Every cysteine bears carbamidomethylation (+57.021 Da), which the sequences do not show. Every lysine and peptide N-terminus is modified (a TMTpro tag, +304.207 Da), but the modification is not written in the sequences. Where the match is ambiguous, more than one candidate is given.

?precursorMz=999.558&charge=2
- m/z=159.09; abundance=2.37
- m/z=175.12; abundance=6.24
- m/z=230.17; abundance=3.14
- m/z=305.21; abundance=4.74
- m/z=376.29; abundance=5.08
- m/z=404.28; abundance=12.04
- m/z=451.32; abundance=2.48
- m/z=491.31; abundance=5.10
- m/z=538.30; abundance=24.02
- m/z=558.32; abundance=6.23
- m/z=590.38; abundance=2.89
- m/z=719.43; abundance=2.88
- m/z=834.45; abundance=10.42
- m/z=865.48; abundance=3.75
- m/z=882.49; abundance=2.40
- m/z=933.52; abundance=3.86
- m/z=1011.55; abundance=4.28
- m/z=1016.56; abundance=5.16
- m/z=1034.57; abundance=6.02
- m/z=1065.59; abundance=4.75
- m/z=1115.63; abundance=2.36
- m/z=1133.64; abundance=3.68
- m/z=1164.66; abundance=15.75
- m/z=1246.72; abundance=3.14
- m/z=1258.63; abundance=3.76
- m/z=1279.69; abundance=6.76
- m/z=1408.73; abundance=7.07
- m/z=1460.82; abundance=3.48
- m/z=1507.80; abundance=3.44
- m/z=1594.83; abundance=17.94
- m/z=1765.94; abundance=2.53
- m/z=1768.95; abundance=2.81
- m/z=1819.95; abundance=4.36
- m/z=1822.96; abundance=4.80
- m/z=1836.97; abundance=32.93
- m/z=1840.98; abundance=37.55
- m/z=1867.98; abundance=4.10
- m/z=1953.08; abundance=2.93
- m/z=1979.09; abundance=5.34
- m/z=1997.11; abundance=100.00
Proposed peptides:
1. VSVEDVTVLVDYTVR [firm, 99%]
Mods: only the fixed ones | Molecular formula: C83[13C]7H149N19[15N]2O29 | Calculated monoisotopic mass: 1997.1006 Da | Cleavages seen: 11 of 14 | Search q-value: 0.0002 | Observed mass: 1997.101 Da
Assignments:
| m/z | ion |
|---|---|
| 538.30 | y(4) |
| 1594.83 | y(14) |
| 1164.66 | y(10) |
| 404.28 | b(1) |
| 834.45 | b(5) |
| 1408.73 | y(12) |
| 1279.69 | y(11) |
| 175.12 | y(1) |
| 1034.57 | b(7) |
| 1016.56 | b(7)-H2O |
| 491.31 | b(2) |
| 376.29 | a(1) |
| 1065.59 | y(9) |
| 305.21 | intact tag |
| 933.52 | b(6) |
| 865.48 | y(7) |
| 1133.64 | b(8) |
| 1460.82 | b(11) |
| 1507.80 | y(13) |
| 1246.72 | b(9) |
| 590.38 | b(3) |
| 719.43 | b(4) |
| 1115.63 | b(8)-H2O |

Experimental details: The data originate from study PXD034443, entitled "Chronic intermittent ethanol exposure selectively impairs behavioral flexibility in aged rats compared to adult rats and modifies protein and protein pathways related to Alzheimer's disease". The sample was sourced from Rattus norvegicus. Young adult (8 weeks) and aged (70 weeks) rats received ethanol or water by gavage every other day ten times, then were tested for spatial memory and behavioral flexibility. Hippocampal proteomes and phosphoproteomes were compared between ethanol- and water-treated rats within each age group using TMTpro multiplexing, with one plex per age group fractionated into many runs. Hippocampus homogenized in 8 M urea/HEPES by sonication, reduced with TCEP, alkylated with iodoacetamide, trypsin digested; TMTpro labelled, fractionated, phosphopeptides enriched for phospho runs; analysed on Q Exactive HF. Sample conditions: material: hippocampus; time: aged (70 weeks old at start); tmt mix: ethanol gavage and water gavage rats; fraction: 1. Protein digestion was performed with trypsin. Instrument for these spectra: Q Exactive HF.